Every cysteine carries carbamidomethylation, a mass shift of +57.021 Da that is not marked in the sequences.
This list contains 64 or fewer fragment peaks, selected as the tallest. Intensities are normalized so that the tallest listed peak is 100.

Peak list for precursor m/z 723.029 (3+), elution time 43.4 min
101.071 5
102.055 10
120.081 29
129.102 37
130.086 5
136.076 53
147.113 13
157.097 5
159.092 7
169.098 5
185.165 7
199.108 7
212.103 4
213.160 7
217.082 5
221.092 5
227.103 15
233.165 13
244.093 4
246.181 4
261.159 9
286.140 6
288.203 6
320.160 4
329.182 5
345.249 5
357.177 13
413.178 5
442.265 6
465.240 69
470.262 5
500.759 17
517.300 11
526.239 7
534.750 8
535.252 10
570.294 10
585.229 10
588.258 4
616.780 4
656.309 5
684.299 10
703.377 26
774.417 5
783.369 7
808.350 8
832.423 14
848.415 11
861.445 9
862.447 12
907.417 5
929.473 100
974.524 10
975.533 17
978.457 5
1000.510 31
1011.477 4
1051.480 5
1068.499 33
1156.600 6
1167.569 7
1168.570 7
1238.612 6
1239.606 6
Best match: FLKENSEYGVAPEWGDVVK - 99%
Modifications: none; Backbone bonds with an ion: 12 of 18; Protein match: Chromodomain-helicase-DNA-binding protein 9 (CHD9, Q3L8U1); Taxon: Homo sapiens
Labelled peaks:
101.071 5 ?
102.055 10 imm(E)
120.081 29 imm(F)
129.102 37 y1-H2O
130.086 5 y1-NH3
136.076 53 imm(Y)
147.113 13 y1
157.097 5 int(GV)
159.092 7 imm(W)
169.098 5 int(AP)
185.165 7 ?
199.108 7 int(PE-CO)
212.103 4 ?
213.160 7 ?
217.082 5 int(SE)
221.092 5 int(YG)
227.103 15 int(PE)
233.165 13 a2
244.093 4 int(EN)
246.181 4 y2
261.159 9 b2
286.140 6 ?
288.203 6 ?
320.160 4 int(YGV)
329.182 5 ?
345.249 5 y3
357.177 13 ?
413.178 5 ?
442.265 6 y4-H2O
465.240 69 y8 2+
470.262 5 ?
500.759 17 y9 2+
517.300 11 y5
526.239 7 b9-NH3 2+
534.750 8 b9 2+
535.252 10 b9 2+ isotope
570.294 10 y11-NH3 2+
585.229 10 int(PEWGD)
588.258 4 ?
616.780 4 ?
656.309 5 ?
684.299 10 int(PEWGDV)
703.377 26 y6
774.417 5 ?
783.369 7 ?
808.350 8 ?
832.423 14 y7
848.415 11 b7
861.445 9 ?
862.447 12 ?
907.417 5 ?
929.473 100 y8
974.524 10 ?
975.533 17 ?
978.457 5 ?
1000.510 31 y9
1011.477 4 b8
1051.480 5 b9-NH3
1068.499 33 b9
1156.600 6 y11
1167.569 7 b10
1168.570 7 b10 isotope
1238.612 6 b11
1239.606 6 b11 isotope

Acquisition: Taxonomy: Homo sapiens. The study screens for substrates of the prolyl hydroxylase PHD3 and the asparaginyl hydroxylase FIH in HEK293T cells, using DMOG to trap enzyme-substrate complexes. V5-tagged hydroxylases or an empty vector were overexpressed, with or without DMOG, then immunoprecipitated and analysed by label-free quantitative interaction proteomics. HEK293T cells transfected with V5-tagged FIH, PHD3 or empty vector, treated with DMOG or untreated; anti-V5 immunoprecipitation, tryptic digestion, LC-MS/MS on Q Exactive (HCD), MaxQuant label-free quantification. Sample details: strain: HEK293T; medium: DMEM with 10% fetal calf serum and 2 mM glutamine; method: Q Exactive, HCD, label-free. The proteins were cleaved with trypsin. Spectra were acquired by HCD fragmentation.